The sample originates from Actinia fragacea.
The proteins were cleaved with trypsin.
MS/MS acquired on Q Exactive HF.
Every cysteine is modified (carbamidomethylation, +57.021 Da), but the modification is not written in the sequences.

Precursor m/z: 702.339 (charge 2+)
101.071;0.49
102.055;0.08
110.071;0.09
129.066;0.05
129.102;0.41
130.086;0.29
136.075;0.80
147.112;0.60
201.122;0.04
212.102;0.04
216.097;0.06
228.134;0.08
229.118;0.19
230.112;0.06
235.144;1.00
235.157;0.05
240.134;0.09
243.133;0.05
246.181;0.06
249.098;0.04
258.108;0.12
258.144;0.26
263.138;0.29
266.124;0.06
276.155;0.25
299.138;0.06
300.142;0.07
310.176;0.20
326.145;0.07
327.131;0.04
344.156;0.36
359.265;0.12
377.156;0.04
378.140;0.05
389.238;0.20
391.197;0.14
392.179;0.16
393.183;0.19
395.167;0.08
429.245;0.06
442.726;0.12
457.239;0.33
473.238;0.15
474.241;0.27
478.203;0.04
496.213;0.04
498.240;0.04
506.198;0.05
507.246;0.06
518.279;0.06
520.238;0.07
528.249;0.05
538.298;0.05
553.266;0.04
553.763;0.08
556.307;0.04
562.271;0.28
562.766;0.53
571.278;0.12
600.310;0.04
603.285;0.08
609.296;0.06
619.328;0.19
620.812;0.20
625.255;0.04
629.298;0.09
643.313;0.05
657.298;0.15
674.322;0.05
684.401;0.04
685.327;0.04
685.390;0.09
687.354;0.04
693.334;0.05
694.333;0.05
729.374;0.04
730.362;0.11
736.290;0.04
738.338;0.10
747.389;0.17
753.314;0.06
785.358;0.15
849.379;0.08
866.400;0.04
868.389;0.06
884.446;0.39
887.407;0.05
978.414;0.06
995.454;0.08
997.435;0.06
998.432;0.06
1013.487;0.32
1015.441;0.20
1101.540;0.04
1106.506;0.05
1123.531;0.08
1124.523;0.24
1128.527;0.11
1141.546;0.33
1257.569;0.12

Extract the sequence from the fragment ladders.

Charge 2+ and m/z 702.339 put the neutral mass of the precursor at 1402.663 Da.

y series, C-terminal end first, starting from the mass of water plus a proton (19.018):
y1 147.112: +128.094 = K
y2 276.155: +129.043 = E
y3 389.238: +113.083 = L/I
y4 518.279: +129.041 = E
y5 619.328: +101.049 = T
y6 747.389: +128.061 = Q
y7 884.446: +137.057 = H
y8 1013.487: +129.041 = E
y9 1141.546: +128.059 = Q
MH+ - last y ion: 262.12 = a gap, perhaps V + Y

With a proton (1.007) as the starting point, the b ladder from the N-terminus reads:
b2 263.138: +262.131 = a gap, perhaps V + Y
b3 391.197: +128.059 = Q
b4 520.238: +129.041 = E
b5 657.298: +137.060 = H
b6 785.358: +128.060 = Q
b8 1015.441: +230.083 = a gap, perhaps E + T
b9 1128.527: +113.086 = L/I
b10 1257.569: +129.042 = E
The gap from the last b ion to the whole peptide (MH+, less water) is 128.09, which corresponds to K

Partial sequence: (262.131 Da)QEHQTELEK. I and L are not distinguished.

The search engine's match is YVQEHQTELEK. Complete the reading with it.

262.131: YV, 262.132 by calculation
Calculated mass 1402.673 Da; observed 1402.663 Da.

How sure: strong, 90%
Ions assigned: 101.071 immonium Q | 102.055 immonium E | 110.071 immonium H | 129.102 y1-H2O | 130.086 y1-NH3 | 136.075 immonium Y | 147.112 y1 | 212.102 internal-QT-H2O | 228.134 internal-VQ | 230.112 internal-QT | 235.144 a2 | 243.133 internal-EL | 258.108 internal-QE | 258.144 y2-H2O | 263.138 b2 | 266.124 internal-HQ | 276.155 y2 | 377.156 internal-QEH-H2O | 389.238 y3 | 391.197 b3 | 393.183 b6 2+ | 395.167 internal-QEH | 442.726 y7 2+ | 496.213 internal-EHQT | 498.240 y8-H2O 2+ | 507.246 y8 2+ | 518.279 y4 | 520.238 b4 | 562.271 y9-H2O 2+ | 562.766 y9-NH3 2+ | 571.278 y9 2+ | 619.328 y5 | 620.812 y10 2+ | 629.298 a5 | 657.298 b5 | 693.334 prec-H2O 2+ | 729.374 y6-H2O | 730.362 y6-NH3 | 747.389 y6 | 785.358 b6 | 868.389 b7-H2O | 884.446 y7 | 997.435 b8-H2O | 998.432 b8-H2O isotope | 1013.487 y8 | 1015.441 b8 | 1123.531 y9-H2O | 1124.523 y9-NH3 | 1128.527 b9 | 1141.546 y9 | 1257.569 b10